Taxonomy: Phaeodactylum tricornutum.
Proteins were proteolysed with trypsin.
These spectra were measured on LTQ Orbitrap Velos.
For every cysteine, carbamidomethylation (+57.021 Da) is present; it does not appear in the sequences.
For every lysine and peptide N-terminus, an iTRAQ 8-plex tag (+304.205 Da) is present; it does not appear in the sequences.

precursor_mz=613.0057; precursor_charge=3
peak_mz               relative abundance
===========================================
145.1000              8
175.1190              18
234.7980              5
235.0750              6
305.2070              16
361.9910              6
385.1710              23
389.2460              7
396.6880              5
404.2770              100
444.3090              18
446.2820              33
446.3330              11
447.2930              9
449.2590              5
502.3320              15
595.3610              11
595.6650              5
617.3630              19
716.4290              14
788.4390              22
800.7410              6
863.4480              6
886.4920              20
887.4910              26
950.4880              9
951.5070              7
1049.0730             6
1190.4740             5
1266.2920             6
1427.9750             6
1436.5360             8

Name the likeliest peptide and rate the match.
- VPTADVSM[+15.9949]VDLTIR (confidence 0.99)

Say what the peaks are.
y1	175.1190
y3	389.2460
y4	502.3320
y5	617.3630
y6	716.4290
y7	863.4480
y8	950.4880
b1	404.2770
b5	788.4390
b6	887.4910
y8-CH4SO	886.4920
SM[+15.9949] internal	235.0750
PTAD internal	385.1710

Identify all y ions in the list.
y1, y3, y4, y5, y6, y7 and y8.

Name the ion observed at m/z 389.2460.
Assignment for m/z 389.2460: y3, i.e. the last 3 residues (TIR), charge 1+.